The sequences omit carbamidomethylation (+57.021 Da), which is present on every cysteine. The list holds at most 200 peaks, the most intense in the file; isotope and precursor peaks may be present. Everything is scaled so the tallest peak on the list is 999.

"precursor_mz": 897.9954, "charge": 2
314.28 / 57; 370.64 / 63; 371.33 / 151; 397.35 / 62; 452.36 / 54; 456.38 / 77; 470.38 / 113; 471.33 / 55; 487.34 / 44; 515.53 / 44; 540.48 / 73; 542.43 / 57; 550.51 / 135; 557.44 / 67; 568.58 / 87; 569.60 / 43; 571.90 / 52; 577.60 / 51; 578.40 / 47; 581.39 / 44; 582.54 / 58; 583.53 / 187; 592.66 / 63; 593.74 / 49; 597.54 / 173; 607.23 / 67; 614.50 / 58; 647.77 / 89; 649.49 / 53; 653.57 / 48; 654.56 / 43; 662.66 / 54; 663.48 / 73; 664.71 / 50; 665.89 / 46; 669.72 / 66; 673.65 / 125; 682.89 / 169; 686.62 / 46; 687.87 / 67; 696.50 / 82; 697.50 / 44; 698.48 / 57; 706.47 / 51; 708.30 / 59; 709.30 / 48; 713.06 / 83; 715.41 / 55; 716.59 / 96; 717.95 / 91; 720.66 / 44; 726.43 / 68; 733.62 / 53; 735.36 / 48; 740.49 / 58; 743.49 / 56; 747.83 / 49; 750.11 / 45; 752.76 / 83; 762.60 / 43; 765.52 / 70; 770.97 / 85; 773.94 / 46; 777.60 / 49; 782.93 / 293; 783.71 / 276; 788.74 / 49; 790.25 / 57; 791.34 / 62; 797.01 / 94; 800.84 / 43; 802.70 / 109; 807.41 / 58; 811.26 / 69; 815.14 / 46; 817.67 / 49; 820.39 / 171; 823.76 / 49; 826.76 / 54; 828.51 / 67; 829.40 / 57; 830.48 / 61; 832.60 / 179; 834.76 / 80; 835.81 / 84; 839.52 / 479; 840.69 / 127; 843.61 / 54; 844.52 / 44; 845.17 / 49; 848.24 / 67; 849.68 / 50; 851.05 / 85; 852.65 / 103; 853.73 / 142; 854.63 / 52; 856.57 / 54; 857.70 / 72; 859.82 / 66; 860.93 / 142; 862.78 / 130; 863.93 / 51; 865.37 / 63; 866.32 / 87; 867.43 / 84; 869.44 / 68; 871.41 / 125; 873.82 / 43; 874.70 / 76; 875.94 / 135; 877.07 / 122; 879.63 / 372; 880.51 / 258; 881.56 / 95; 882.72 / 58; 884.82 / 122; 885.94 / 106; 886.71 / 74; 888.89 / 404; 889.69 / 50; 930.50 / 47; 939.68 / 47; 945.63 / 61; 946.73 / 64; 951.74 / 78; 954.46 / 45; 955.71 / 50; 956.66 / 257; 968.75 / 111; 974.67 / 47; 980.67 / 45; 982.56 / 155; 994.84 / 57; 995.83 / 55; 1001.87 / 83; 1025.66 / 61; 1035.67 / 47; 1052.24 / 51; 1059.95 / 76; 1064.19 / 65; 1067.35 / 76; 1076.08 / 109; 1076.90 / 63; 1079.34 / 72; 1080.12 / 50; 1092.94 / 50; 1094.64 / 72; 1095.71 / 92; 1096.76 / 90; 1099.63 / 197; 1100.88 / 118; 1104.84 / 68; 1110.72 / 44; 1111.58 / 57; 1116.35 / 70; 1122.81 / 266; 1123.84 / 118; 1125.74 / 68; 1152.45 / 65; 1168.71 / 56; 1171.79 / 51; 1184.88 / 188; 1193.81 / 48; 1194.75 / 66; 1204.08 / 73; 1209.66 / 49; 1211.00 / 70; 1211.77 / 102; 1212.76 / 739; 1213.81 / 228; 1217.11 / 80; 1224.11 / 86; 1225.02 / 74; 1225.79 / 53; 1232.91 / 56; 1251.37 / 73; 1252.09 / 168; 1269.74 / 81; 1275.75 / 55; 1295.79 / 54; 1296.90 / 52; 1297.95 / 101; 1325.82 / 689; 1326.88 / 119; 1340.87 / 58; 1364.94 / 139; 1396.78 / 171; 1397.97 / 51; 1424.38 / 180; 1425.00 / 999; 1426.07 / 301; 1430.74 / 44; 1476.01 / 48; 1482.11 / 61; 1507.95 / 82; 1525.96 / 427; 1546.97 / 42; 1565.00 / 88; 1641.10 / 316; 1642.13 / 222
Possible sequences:
* MVAELER(+10)PYILVTDK(+8) (prob. 0.99)
Formula: C68[13C]12H133N13[15N]6O24S | Mass error: +2.6 ppm | Matched intensity: 36% | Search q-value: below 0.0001 | Protein: Chaperonin GroEL (groEL, A6QIM7)
Labelled peaks: y3 at 371.33 | y4-H2O at 452.36 | y4 at 470.38 | b9^2 at 550.51 | y5 at 583.53 | y6 at 696.50 | y6 M+1 at 697.50 | b12^2 at 713.06 | y14^2 at 832.60 | b7 at 839.52 | b7 M+1 at 840.69 | prec-H2O^2 at 888.89 | y8-NH3 at 939.68 | y8 at 956.66 | b9 at 1099.63 | y9 at 1122.81 | y9 M+1 at 1123.84 | b10-H2O at 1194.75 | b10 at 1212.76 | b10 M+1 at 1213.81 | b11 at 1325.82 | b11 M+1 at 1326.88 | y11 at 1364.94 | b12 at 1425.00 | b12 M+1 at 1426.07 | b13-H2O at 1507.95 | b13 at 1525.96 | y13-H2O at 1546.97 | y13 at 1565.00 | b14 at 1641.10 | b14 M+1 at 1642.13

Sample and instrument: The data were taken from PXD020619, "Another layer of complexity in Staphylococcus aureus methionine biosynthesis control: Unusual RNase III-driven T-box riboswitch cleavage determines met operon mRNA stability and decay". Sample organism: Staphylococcus aureus subsp. aureus str. Newman. Peptides were generated by digestion with trypsin. Fragmented using CID. Fragments were measured at unit resolution, so match them within 0.5 m/z.